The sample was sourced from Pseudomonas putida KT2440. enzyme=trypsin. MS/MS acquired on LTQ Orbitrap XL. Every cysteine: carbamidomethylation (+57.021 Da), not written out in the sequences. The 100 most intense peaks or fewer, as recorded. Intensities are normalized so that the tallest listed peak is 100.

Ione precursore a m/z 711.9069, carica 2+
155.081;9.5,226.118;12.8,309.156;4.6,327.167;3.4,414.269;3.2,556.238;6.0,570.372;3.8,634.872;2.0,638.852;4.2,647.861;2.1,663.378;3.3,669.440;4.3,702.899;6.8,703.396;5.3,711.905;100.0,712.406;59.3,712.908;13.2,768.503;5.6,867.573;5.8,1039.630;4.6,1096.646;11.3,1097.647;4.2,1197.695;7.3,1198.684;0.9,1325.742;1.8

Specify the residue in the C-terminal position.
K (lysine).

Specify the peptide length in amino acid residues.
Residues: 15.

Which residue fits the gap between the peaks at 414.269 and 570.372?
The step is 156.103; arginine (R) has residue mass 156.101 and matches it.

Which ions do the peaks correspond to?
414.269: y4, 570.372: y5, 669.440: y6, 768.503: y7, 867.573: y8, 1039.630: y10, 1096.646: y11, 1197.695: y12, 634.872: y13 2+, 1325.742: y14, 663.378: y14 2+, 155.081: b2, 226.118: b3, 327.167: b4, 556.238: b7, 638.852: b14 2+, 309.156: b4-H2O, 702.899: prec-H2O 2+, 711.905: prec 2+, 703.396: prec-H2O 2+ iso1, 712.406: prec 2+ iso1, 712.908: prec 2+ iso2, 1097.647: y11 iso1

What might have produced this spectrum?
1. PGATGGDVVVRPAVK | 0.99

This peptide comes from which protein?
Large ribosomal subunit protein uL3 (rplC, Q88QN5), residues 194 to 208.

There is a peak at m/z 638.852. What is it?
The peak at m/z 638.852 is b14 2+: the first 14 residues (PGATGGDVVVRPAV), charge 2+.

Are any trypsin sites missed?
Count: 0.